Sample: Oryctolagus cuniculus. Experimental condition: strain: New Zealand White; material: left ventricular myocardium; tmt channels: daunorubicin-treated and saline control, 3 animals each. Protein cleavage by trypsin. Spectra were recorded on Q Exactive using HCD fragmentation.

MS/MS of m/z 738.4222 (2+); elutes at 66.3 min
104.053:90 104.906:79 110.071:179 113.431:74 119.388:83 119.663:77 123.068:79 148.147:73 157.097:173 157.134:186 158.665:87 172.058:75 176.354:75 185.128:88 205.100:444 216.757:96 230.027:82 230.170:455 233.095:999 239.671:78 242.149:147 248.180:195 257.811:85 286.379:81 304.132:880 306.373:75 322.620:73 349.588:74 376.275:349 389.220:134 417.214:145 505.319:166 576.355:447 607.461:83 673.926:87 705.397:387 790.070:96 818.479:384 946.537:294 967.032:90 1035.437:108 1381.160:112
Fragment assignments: 104.053 [immonium M], 157.134 [internal AI-CO], 185.128 [internal AI], 205.100 [a2], 230.170 [intact tag], 233.095 [b2], 242.149 [internal LQ], 304.132 [b3], 376.275 [y1], 389.220 [a4], 417.214 [b4], 505.319 [y2], 576.355 [y3], 705.397 [y4], 818.479 [y5], 946.537 [y6]
Match: TMAILQIEAEK[TMT6plex], 99%
Mods: a TMT 6/10/11-plex tag on K11; Elemental formula: C62[13C]4H115N14[15N]O20S; Monoisotopic mass: 1474.8268 Da; Matched intensity: 69%; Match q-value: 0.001; Order not shown by the fragments: T1-M2